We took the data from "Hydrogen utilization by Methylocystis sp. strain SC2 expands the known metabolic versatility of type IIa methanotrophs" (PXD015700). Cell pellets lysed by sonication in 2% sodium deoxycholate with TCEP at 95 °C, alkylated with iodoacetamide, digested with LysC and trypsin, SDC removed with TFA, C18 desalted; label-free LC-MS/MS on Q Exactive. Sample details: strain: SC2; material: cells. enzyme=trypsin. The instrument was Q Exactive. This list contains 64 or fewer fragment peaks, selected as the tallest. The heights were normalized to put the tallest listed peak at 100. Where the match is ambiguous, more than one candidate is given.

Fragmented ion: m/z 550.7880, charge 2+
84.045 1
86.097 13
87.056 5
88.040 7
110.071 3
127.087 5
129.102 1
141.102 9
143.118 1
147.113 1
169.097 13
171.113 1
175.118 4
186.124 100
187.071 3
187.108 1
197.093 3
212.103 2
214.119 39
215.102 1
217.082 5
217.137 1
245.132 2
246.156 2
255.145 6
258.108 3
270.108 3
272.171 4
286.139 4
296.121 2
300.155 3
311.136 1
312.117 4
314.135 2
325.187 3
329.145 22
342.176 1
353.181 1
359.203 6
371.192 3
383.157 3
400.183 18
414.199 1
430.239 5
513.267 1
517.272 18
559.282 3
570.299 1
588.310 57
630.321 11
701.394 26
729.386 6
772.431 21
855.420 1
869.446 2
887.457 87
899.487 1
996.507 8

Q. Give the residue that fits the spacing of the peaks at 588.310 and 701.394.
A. A gap of 113.084 fits leucine or isoleucine (L/I), residue mass 113.084.

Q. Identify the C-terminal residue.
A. Residue: arginine (R).

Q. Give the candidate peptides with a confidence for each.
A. NVDAIASASPR
Confidence: near certain, 99%
Runners-up: n/a

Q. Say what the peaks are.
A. 86.097 (L/I immonium), 87.056 (a1), 88.040 (D immonium), 175.118 (y1), 186.124 (a2), 187.071 (internal-DA), 187.108 (internal-VD-CO), 197.093 (b2-NH3), 214.119 (b2), 215.102 (internal-VD), 255.145 (y2-NH3), 272.171 (y2), 286.139 (internal-VDA), 300.155 (internal-DAI), 311.136 (b3-H2O), 312.117 (b3-NH3), 329.145 (b3), 342.176 (y3-NH3), 359.203 (y3), 371.192 (internal-DAIA), 383.157 (b4-NH3), 400.183 (b4), 430.239 (y4), 513.267 (b5), 517.272 (y5), 570.299 (y6-H2O), 588.310 (y6), 701.394 (y7), 772.431 (y8), 869.446 (y9-H2O), 887.457 (y9)